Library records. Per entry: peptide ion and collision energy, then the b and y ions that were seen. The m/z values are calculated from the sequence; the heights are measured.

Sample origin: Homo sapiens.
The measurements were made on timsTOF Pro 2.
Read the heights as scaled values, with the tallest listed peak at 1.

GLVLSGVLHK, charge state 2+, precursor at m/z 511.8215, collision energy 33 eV
> 270.181 : 0.16 <b3>
> 284.172 : 0.72 <y2>
> 383.265 : 0.29 <b4>
> 397.256 : 0.19 <y3>
> 470.297 : 0.23 <b5>
> 496.324 : 0.23 <y4>
> 527.319 : 0.12 <b6>
> 553.346 : 0.27 <y5>
> 626.387 : 0.14 <b7>
> 640.378 : 1.00 <y6>
> 753.462 : 0.63 <y7>
> 852.530 : 0.40 <y8>
> 876.530 : 0.08 <b9>

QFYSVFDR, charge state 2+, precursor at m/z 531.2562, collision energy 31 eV
> 276.134 : 0.18 <b2>
> 290.146 : 0.17 <y2>
> 437.214 : 0.30 <y3>
> 439.198 : 0.11 <b3>
> 536.283 : 0.16 <y4>
> 623.315 : 1.00 <y5>
> 625.298 : 0.09 <b5>
> 786.378 : 0.68 <y6>
> 887.393 : 0.14 <b7>
> 933.446 : 0.20 <y7>

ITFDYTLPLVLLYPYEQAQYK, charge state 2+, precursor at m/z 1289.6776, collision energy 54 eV
> 310.176 : 1.00 <y2>
> 854.429 : 0.61 <b7>
> 1026.489 : 0.58 <y8>
> 1163.635 : 0.70 <b10>
> 1189.552 : 0.18 <y9>
> 1302.636 : 0.09 <y10>
> 1389.803 : 0.56 <b12>
> 1415.721 : 0.51 <y11>